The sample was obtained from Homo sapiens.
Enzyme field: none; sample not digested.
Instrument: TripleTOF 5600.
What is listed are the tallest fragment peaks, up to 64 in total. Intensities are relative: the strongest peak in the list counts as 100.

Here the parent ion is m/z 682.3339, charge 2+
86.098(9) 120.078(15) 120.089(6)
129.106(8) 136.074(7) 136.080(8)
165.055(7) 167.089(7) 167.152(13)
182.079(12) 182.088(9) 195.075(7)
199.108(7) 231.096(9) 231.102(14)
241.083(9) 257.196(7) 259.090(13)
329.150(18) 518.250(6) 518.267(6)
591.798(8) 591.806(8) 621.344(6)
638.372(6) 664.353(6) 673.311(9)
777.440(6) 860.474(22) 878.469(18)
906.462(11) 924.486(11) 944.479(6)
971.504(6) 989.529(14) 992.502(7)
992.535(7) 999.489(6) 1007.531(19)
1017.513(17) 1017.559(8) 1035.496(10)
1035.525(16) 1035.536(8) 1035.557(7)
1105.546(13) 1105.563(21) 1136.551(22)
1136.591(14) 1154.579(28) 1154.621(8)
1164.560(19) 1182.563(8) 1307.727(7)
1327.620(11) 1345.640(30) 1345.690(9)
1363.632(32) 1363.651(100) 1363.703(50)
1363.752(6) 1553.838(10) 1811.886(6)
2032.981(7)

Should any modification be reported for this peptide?
The answer is no.

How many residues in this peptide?
Length: 10 residues.

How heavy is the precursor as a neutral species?
(m/z − 1.00728) × 2 = 1362.653 Da.

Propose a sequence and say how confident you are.
1. EELKRSYEFY 99%

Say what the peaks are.
- y1, 182.079
- y2, 329.150
- y7, 992.502
- y8, 1105.563
- b2, 259.090
- b7, 906.462
- b8, 1035.525
- b8++, 518.267
- b9, 1182.563
- b9++, 591.798
- b2-H2O, 241.083
- b5-H2O, 638.372
- b8-H2O, 1017.513
- b9-H2O, 1164.560
- a2, 231.096
- a7, 878.469
- a9, 1154.579
- prec, 1363.651
- immonium L/I, 86.098
- immonium F, 120.078
- immonium Y, 136.074

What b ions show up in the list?
b2, b7, b8 and b9.